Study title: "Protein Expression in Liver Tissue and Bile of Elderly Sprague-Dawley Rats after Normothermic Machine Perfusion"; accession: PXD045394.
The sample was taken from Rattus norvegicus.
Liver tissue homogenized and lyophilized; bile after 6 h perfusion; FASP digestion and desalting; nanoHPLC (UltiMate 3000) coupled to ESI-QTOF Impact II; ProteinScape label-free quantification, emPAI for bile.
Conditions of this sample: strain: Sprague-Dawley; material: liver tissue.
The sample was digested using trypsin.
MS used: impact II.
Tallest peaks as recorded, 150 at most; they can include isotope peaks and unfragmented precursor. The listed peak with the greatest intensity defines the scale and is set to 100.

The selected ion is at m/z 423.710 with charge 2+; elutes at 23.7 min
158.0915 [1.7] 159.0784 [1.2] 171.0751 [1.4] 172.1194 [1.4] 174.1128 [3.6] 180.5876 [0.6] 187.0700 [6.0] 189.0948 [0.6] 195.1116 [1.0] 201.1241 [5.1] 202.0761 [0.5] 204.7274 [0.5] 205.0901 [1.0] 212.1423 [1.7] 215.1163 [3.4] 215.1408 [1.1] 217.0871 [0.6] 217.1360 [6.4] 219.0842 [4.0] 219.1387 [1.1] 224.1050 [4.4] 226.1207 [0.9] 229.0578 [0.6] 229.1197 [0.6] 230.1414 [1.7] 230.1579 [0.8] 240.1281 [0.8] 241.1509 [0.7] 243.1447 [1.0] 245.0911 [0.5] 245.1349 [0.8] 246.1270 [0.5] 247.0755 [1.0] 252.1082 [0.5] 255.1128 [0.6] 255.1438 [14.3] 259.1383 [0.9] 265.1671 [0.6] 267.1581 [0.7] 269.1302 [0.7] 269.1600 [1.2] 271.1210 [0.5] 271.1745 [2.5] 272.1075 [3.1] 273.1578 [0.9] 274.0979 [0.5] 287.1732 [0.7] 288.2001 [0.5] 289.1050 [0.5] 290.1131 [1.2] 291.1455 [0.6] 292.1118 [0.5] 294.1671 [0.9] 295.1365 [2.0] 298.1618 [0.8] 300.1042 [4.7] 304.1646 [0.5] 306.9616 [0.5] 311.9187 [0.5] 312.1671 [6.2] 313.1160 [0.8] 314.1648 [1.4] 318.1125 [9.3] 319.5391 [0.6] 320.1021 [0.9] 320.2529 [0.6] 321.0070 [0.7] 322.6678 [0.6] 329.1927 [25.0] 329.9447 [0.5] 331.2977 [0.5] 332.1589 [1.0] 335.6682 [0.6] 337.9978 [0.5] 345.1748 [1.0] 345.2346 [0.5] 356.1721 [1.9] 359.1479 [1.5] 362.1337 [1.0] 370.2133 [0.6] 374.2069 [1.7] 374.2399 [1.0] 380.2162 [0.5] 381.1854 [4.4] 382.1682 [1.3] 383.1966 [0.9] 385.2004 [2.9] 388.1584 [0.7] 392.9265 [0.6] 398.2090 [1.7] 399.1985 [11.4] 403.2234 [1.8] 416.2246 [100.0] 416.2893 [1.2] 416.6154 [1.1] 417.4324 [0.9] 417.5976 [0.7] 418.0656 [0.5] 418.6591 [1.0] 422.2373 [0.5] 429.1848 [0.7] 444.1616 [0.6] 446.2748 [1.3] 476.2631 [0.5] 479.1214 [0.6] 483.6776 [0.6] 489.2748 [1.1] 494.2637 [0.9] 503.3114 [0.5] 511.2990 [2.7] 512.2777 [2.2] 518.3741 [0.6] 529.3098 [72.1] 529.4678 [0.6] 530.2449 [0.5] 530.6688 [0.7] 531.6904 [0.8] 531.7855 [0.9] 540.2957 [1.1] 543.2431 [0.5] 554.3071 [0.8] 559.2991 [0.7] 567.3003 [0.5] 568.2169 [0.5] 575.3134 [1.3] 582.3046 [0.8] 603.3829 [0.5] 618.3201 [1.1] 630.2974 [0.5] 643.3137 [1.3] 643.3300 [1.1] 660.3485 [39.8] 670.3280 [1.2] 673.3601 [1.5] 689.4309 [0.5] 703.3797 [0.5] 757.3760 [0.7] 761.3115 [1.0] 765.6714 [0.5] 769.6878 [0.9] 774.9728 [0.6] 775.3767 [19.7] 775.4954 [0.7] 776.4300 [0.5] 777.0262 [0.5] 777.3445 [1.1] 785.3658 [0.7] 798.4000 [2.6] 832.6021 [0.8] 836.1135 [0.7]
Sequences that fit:
- ADMLSGPR (prob. 99%)
PTMs: none | Chemical formula: C34H59N11O12S | Calculated mass: 845.4065 Da | Share of listed intensity explained: 70% | Bonds covered: 5 of 7 | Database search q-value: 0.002 | Precursor neutral mass: 845.405 Da | Specificity: one end was not made by the enzyme | Order not shown by the fragments: G6-R8
Fragment annotation: y3+ (329.1927); y4+ (416.2246); y5+ (529.3098); y6+ (660.3485); y7+ (775.3767); b2+ (187.0700); b3+ (318.1125); y1-NH3+ (158.0915); y2-NH3+ (255.1438); y3-NH3+ (312.1671); y4-NH3+ (399.1985); y5-H2O+ (511.2990); y5-NH3+ (512.2777); b3-H2O+ (300.1042); a2+ (159.0784); a3+ (290.1131); LS internal (201.1241); DM internal (247.0755)